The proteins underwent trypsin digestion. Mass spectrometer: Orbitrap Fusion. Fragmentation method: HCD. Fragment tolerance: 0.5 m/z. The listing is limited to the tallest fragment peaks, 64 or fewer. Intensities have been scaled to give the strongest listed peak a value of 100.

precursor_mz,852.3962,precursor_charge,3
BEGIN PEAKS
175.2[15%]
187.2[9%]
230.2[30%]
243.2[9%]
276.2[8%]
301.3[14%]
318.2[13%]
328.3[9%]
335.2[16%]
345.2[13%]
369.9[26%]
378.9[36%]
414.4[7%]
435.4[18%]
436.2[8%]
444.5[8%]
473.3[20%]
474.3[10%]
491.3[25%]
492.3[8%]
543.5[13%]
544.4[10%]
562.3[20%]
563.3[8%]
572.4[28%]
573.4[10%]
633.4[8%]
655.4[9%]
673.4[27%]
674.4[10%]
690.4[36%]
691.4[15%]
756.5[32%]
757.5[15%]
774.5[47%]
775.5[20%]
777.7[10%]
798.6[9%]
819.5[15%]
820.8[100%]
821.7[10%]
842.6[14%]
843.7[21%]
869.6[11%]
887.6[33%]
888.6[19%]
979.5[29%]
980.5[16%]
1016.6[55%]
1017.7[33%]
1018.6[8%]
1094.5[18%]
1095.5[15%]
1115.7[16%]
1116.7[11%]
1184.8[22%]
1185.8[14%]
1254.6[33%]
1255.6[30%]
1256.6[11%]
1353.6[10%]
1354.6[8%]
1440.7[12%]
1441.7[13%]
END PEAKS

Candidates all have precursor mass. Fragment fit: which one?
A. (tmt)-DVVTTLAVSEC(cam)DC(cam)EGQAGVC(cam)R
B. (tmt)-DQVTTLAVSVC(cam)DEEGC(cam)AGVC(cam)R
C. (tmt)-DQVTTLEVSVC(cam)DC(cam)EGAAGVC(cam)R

Answer: C
b and y ion matches: 10 for A, 10 for B and 20 for C.

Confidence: very strong
Fragment ions:
1016.6  b7
774.5  b5
690.4  y7
1017.7  b7 13C
1254.6  y11
887.6  b6
756.5  b5-H2O
1255.6  y11 13C
979.5  y9
572.4  b3
673.4  b4
491.3  y4
1184.8  b9-H2O
473.3  b2
562.3  y5
775.5  b5 13C
888.6  b6 13C
1094.5  y10
980.5  y9 13C
335.2  y2
1115.7  b8
691.4  y7 13C
1095.5  y10 13C
819.5  y8
175.2  y1
1441.7  y13 13C
345.2  b1
318.2  y2-NH3
1440.7  y13
1116.7  b8 13C
674.4  b4 13C
1353.6  y12
573.4  b3 13C
655.4  b4-H2O
1354.6  y12 13C
563.3  y5 13C
492.3  y4 13C
633.4  y6
444.5  b6^2+